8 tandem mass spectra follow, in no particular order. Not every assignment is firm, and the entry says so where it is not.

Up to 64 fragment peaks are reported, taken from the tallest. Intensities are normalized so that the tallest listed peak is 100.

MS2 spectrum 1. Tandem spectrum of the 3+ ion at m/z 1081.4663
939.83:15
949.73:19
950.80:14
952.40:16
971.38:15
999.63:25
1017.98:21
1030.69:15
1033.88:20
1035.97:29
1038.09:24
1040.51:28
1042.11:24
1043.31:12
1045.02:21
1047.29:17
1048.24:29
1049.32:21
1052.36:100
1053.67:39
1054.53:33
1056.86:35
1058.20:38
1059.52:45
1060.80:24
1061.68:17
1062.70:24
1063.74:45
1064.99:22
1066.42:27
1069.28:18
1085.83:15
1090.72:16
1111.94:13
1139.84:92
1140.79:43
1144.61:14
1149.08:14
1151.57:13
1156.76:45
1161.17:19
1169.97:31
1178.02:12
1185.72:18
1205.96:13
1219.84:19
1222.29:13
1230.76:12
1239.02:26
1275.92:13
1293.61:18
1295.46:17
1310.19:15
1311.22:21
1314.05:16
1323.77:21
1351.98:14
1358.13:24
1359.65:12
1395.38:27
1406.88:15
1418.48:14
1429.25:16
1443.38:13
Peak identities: none made
Best hit: no peptide assigned

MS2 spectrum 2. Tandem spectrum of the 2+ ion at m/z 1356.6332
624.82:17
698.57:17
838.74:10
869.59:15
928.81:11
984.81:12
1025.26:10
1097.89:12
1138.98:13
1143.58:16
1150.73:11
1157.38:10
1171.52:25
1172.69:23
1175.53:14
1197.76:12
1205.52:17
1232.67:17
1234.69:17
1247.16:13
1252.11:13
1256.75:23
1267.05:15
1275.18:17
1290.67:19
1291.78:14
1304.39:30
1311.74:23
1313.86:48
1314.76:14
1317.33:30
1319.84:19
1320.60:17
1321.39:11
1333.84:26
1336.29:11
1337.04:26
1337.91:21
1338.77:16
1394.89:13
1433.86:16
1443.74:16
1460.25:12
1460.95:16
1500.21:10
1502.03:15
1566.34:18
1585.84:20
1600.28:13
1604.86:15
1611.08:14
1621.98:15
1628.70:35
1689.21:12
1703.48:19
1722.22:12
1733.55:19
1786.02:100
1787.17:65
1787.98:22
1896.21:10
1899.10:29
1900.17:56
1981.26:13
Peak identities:
m/z 698.57: b7-NH3
m/z 869.59: y7
m/z 984.81: y8
m/z 1097.89: y9
m/z 1234.69: b12-H2O
m/z 1313.86: y11
m/z 1314.76: y11 13C
m/z 1443.74: y12-NH3
m/z 1460.95: y12
m/z 1786.02: y15
m/z 1787.17: y15 13C
m/z 1899.10: y16
Best hit: ENEASLAVLPDLFSELDTM[Oxidation]DTETR, probability 0.60; else other, probability 0.40

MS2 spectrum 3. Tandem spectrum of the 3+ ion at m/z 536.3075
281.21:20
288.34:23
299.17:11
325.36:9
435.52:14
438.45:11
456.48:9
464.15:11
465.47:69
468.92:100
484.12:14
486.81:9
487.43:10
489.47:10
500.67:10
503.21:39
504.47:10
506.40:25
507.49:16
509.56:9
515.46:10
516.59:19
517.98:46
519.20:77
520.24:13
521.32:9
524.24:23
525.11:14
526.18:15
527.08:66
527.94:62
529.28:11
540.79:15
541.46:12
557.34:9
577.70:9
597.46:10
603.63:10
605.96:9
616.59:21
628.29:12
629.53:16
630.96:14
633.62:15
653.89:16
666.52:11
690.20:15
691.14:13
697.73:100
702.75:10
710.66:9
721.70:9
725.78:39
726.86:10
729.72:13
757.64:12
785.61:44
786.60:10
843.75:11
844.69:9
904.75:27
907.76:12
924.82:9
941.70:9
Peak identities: none made
Best hit: no reliable match

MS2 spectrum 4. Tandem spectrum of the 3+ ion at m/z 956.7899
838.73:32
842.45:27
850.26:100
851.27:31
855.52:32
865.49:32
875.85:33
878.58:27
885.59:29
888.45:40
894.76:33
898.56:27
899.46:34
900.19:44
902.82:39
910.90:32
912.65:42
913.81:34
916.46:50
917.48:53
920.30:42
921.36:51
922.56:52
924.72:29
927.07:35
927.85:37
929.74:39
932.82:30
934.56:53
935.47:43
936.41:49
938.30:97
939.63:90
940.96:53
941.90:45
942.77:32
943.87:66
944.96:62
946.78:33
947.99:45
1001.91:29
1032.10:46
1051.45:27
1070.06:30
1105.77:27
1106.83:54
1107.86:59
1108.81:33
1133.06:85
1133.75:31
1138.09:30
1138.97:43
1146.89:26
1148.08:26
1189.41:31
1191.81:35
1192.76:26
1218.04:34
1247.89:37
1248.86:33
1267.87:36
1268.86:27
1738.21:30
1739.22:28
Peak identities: none made
Best hit: no confident match

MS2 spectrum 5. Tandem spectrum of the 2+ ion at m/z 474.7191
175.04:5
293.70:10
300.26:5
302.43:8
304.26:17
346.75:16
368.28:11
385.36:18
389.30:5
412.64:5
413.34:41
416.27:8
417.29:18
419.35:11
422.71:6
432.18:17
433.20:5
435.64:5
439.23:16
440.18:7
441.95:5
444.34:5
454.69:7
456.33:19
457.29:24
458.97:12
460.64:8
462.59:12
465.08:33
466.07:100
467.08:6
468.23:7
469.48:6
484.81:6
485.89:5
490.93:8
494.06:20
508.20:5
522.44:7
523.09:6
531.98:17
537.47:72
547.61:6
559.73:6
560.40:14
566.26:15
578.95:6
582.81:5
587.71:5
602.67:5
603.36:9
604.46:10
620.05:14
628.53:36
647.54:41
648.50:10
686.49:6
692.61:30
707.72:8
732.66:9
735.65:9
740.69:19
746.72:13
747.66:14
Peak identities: none made
Best hit: no reliable match

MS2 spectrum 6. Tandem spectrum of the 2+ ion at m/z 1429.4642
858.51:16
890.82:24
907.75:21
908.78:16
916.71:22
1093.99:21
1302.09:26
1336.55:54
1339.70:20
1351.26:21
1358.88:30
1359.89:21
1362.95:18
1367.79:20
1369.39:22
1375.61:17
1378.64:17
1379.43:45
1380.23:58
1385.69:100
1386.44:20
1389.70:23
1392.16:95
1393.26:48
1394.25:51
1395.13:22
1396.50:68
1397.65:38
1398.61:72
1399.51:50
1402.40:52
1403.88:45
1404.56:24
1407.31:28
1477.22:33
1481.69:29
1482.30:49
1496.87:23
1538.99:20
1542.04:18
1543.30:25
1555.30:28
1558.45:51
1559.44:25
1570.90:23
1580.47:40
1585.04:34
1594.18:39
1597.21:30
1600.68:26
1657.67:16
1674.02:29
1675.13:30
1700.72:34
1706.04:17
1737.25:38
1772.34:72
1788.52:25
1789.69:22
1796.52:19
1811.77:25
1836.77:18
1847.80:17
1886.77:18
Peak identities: none made
Best hit: not identified

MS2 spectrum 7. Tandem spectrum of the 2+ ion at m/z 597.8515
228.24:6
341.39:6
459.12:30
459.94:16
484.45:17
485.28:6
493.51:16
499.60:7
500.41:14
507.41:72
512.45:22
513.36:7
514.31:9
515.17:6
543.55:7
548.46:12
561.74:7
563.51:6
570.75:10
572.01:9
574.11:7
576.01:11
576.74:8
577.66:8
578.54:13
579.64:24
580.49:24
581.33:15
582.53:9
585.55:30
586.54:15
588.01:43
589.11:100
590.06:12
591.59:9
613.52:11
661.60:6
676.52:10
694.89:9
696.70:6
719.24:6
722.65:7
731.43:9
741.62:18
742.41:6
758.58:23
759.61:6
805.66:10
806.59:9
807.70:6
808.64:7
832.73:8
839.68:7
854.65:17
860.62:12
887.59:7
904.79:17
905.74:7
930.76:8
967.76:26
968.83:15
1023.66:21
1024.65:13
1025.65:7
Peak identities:
m/z 228.24: b2
m/z 341.39: b3
m/z 484.45: y8^2
m/z 500.41: y4
m/z 548.46: y9^2
m/z 589.11: precursor-H2O^2
m/z 613.52: y5
m/z 741.62: y6
m/z 832.73: b7
m/z 854.65: y7
m/z 967.76: y8
m/z 968.83: y8 13C
Best hit: VQILQIHTSR, probability 0.90
Modified residues: none; Monoisotopic mass: 1193.6881 Da; Precursor error: +0.3 ppm; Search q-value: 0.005

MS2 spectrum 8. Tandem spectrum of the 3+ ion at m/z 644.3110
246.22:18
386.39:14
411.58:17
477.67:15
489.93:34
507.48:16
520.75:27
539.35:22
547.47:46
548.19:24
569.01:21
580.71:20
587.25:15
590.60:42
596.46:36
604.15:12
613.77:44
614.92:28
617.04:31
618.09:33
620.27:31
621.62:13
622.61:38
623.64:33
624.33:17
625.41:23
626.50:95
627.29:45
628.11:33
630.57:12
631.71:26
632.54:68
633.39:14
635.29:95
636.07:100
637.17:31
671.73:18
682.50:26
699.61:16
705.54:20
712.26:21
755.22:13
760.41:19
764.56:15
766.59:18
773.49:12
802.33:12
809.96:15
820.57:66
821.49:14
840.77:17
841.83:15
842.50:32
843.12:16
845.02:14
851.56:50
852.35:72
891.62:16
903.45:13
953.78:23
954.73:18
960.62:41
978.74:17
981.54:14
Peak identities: none made
Best hit: none found

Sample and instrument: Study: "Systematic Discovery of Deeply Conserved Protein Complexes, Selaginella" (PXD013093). Sample from Selaginella moellendorffii. Proteins were subjected to digestion with trypsin. These spectra were measured on Orbitrap Fusion Lumos. Fragment m/z values are accurate only to about 0.5.